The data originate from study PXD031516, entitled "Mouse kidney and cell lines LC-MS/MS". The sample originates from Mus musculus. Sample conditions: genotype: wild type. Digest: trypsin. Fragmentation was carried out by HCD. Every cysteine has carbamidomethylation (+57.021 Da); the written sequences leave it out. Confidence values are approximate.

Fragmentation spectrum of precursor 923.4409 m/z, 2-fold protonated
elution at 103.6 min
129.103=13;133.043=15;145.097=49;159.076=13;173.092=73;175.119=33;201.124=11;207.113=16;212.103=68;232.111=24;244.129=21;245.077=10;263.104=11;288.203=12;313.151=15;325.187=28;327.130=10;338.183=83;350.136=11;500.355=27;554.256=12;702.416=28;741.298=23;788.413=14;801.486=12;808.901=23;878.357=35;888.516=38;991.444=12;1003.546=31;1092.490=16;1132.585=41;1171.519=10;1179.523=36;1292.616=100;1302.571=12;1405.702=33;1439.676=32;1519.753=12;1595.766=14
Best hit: NDPNLCEDSVSDLVLR (99%)
Elemental formula: C75H124N22O30S | Monoisotopic mass: 1844.8574 Da | Backbone bonds with an ion: 12 of 15 | Organism: Mus musculus | Observed mass: 1844.867 Da | Residues whose order the peaks leave open: N1-D2, S11-D12, L13-V14
Annotation: immonium C(cam) 133.043, y1 175.119, y2 288.203, internal PNL 325.187, b3 327.130, y4 500.355, b5 554.256, y6 702.416, y7 801.486, y14++ 808.901, y8 888.516, y9 1003.546, y10 1132.585, y11 1292.616, y12 1405.702, y13 1519.753